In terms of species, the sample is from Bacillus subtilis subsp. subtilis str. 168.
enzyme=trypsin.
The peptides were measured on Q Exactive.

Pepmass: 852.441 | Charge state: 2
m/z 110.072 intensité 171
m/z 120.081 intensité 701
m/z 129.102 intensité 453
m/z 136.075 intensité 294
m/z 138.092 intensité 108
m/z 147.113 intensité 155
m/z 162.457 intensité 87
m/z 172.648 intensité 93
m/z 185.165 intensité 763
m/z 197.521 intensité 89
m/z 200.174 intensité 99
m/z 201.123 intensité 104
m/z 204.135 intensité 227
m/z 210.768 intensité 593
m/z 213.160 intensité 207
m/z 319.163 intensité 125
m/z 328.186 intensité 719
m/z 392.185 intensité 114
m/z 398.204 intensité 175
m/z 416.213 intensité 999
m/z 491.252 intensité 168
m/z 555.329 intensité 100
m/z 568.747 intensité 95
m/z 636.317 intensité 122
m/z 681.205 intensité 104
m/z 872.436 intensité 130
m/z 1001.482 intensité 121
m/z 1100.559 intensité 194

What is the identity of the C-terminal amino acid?
Lysine, i.e. K.

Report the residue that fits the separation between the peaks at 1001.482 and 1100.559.
Subtraction gives 99.077, which matches the residue mass of valine (V) (99.068).

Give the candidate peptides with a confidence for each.
VIDLYVEDVELPN(+0.98)GK
Probability: 98%

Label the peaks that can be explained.
129.102 is y1-H2O, 136.075 is imm. Y, 147.113 is y1, 185.165 is a2, 204.135 is y2, 213.160 is b2, 319.163 is y3, 328.186 is b3, 392.185 is internal-DLY, 398.204 is y4-H2O, 416.213 is y4, 491.252 is internal-DLYV, 872.436 is y8, 1001.482 is y9, 1100.559 is y10

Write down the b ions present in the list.
b2 and b3.

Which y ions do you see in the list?
y1, y2, y3, y4, y8, y9 and y10.

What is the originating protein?
ADP-ribose pyrophosphatase (nudF, P54570), residues 19 to 33.

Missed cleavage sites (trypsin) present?
Count: 0.